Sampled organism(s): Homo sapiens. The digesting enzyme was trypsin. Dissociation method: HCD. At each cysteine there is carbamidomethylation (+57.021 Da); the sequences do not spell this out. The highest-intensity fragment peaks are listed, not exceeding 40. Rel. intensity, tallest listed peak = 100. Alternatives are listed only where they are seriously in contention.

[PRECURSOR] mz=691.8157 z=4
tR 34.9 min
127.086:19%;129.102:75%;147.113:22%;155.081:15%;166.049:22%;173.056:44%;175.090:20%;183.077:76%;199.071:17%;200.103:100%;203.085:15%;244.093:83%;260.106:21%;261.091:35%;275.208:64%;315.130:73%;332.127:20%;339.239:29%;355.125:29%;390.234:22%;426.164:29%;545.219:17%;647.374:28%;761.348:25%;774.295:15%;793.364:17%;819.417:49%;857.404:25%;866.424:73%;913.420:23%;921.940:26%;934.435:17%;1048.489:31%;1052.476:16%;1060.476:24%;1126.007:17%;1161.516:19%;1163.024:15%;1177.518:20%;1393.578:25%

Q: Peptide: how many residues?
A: Residue count: 26.

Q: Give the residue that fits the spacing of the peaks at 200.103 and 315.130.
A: The difference is 115.027, which corresponds to aspartate (D), residue mass 115.027.

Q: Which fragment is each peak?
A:
- 129.102: y(1)-H2O
- 147.113: y(1)
- 173.056: internal-DG
- 175.090: internal-AM-CO
- 183.077: b(2)-NH3
- 200.103: b(2)
- 203.085: internal-AM
- 244.093: internal-QD
- 260.106: internal-MQ
- 261.091: internal-ME
- 275.208: y(2)
- 315.130: b(3)
- 332.127: internal-AME
- 339.239: internal-PLK
- 355.125: b(4)-NH3
- 390.234: y(3)
- 426.164: b(5)-NH3
- 647.374: y(5)
- 761.348: y(14)^2
- 774.295: b(8)
- 819.417: y(7)
- 857.404: y(16)-H2O^2
- 866.424: y(16)^2
- 921.940: y(17)-NH3^2
- 934.435: y(8)
- 1048.489: y(10)
- 1060.476: y(19)^2
- 1126.007: y(20)^2
- 1161.516: y(21)^2
- 1177.518: y(11)

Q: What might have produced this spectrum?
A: AQDGAAMEMQPLKSEEGGDGDEKDKK
Estimated probability: 99%
Alternatives: none

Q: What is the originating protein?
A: Plasma membrane calcium-transporting ATPase 1 (ATP2B1, P20020), residues 325 to 350.

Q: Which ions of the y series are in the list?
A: y1, y2, y3, y5, y7, y8, y10, y11, y14, y16, y19, y20 and y21.

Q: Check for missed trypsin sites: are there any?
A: 3, C-terminal to K13, K23 and K25.

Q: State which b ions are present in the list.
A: b2, b3 and b8.